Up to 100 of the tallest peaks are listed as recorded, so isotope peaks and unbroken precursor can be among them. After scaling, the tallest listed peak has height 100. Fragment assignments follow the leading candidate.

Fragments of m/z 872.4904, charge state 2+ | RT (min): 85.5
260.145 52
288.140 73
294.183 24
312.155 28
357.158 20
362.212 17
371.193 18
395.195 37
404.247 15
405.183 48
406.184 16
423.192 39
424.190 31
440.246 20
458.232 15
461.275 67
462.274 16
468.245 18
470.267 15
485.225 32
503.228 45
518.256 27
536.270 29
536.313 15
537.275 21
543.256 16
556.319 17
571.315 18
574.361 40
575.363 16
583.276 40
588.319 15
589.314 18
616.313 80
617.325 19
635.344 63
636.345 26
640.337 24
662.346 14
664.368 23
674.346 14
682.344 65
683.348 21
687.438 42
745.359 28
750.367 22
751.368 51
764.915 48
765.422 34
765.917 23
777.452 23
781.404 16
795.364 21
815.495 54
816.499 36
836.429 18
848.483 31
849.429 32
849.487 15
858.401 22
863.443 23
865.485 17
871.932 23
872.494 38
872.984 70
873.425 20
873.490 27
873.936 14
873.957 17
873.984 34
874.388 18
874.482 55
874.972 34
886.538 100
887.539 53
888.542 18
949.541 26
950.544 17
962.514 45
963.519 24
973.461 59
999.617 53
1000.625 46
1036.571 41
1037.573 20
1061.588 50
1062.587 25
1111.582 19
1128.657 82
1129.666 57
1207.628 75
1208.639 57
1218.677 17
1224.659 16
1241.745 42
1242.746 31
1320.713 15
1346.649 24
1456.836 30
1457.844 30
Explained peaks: 886.538 = y9 | 1128.657 = y11 | 616.313 = b5 | 288.140 = b2 | 461.275 = y5 | 1129.666 = y11 13C | 815.495 = y8 | 999.617 = y10 | 887.539 = y9 13C | 260.145 = a2 | 1000.625 = y10 13C | 503.228 = b4 | 1241.745 = y12 | 687.438 = y7 | 574.361 = y6 | 872.494 = precursor^2 | 816.499 = y8 13C | 485.225 = b4-H2O | 1242.746 = y12 13C | 1456.836 = y14 | 1457.844 = y14 13C | 745.359 = b6 | 357.158 = b3-H2O | 888.542 = y9 13C2 | 371.193 = internal QLE | 556.319 = y11-NH3^2 | 462.274 = y5 13C | 575.363 = y6 13C | 588.319 = a5 | 404.247 = y4
Ranking:
1. C[Propionamide]ISQLELAQLIGTGVK - 99%
Modifications: propionamide on C1; Error: +3.5 ppm; Matched intensity: 38%; Cleavages seen: 10 of 15; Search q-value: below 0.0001; Neutral mass: 1742.966 Da; Order not fixed by the main ion series: C1-I2, S3-Q4, T13-K16

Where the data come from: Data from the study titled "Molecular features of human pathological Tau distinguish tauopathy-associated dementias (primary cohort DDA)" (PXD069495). The sample analysed here came from Homo sapiens. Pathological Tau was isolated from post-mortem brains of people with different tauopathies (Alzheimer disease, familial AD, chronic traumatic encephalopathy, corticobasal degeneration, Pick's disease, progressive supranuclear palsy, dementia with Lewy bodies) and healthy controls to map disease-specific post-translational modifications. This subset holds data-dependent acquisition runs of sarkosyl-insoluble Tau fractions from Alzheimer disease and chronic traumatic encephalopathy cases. Conditions of this sample: material: cerebral cortex; clinical group: chronic traumatic encephalopathy; extract: sarkosyl-insoluble fraction. Proteins were proteolysed with trypsin. MS instrument: timsTOF Pro.